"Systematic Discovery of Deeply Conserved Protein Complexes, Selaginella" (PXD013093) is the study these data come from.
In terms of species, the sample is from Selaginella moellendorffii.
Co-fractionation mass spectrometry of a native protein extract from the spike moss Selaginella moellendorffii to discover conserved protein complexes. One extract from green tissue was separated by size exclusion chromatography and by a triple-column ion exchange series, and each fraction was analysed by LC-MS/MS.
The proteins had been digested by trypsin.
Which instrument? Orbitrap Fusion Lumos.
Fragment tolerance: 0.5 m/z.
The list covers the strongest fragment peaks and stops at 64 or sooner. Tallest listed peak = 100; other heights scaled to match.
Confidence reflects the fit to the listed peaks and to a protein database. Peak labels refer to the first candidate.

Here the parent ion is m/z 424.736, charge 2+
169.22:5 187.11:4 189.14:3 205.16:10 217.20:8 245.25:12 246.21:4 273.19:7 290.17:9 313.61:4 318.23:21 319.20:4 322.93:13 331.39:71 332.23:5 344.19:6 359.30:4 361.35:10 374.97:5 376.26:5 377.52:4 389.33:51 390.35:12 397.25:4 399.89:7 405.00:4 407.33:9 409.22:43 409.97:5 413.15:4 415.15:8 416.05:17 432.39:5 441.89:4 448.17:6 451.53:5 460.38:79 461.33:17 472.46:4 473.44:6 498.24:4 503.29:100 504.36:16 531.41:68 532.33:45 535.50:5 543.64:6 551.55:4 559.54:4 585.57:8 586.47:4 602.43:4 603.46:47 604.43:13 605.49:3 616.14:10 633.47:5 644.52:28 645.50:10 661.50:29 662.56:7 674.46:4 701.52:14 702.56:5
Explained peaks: y2 +DR 290.17; y4 +AV 460.38; y5 +A 531.41; y6 +L 644.52; y6²⁺ 322.93; y7 +G 701.52; b2 +FG 205.16; b3 +L 318.23; b6 +AAV 559.54; b7 +D 674.46; y2-NH3 273.19; b2-H2O 187.11; a4 361.35; a5 432.39; y3 or b4 389.33; precursor-H2O²⁺ 416.05; y4 13C 461.33; y6 13C 645.50; y7 13C 702.56
Best match: FGLAAVDR
Assignment confidence: 99%
Elemental formula: C38H61N11O11; Calculated monoisotopic mass: 847.4552 Da; Intensity explained: 40%; Bonds covered: 6 of 7; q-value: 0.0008; Order taken from the database: A5-V6